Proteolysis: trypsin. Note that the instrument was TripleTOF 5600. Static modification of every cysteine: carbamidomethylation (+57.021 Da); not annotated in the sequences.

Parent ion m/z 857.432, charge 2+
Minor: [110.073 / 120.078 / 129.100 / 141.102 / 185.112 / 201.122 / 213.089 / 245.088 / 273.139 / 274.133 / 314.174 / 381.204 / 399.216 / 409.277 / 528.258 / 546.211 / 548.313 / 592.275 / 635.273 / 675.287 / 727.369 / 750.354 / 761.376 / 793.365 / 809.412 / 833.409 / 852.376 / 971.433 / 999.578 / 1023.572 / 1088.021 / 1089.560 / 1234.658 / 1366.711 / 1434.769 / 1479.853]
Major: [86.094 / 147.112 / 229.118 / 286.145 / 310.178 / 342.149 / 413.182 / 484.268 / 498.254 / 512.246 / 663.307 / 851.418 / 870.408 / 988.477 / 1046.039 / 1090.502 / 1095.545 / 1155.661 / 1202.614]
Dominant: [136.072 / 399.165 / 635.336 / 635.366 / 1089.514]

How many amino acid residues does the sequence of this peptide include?
Peptide length = 15 residues.

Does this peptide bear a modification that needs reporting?
Yes, report cyclisation to pyroglutamate on the N-terminus.

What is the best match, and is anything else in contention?
[Gln->pyro-Glu]-QVMGLITHTDSPYIR
Certainty: 0.99
Alternatives: none

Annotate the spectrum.
1089.514 [y9]; 399.165 [b4]; 136.072 [immonium Y]; 635.336 [y5]; 851.418 [y7]; 342.149 [b3]; 86.094 [immonium L/I]; 512.246 [b5]; 988.477 [y8]; 1202.614 [y10]; 110.073 [immonium H]; 548.313 [y4]; 761.376 [b14-H2O++]; 833.409 [y7-H2O]; 971.433 [y8-NH3]

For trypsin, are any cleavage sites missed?
The peptide contains none.

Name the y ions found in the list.
y4, y5, y7, y8, y9 and y10.

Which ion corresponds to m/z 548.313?
Peak at m/z 548.313, assigned y4: the last 4 residues (PYIR), charge 1+.

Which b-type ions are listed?
b3, b4 and b5.